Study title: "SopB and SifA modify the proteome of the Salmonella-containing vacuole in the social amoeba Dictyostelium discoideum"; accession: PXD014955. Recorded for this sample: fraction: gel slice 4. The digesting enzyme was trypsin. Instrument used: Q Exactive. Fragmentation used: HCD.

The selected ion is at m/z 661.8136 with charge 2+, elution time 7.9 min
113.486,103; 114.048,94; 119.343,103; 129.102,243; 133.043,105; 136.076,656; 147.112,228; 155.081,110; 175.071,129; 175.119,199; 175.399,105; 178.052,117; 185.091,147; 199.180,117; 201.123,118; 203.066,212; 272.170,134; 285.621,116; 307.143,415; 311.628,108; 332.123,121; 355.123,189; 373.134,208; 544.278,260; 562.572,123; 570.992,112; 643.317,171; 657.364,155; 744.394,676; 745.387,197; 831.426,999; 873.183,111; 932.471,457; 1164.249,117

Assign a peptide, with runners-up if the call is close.
SDSTTSSLANSPR
Reliability: 99%
Next best: none

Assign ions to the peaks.
a2 175.071, y1 175.119, int(SP) 185.091, int(SL) 201.123, b2 203.066, y2 272.170, b4-H2O 373.134, y5 544.278, y6 657.364, y7 744.394, y8 831.426, y9 932.471

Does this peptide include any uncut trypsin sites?
It has none.

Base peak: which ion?
The identity of the m/z 831.426 peak is y8: the last 8 residues (SSLANSPR), charge 1+.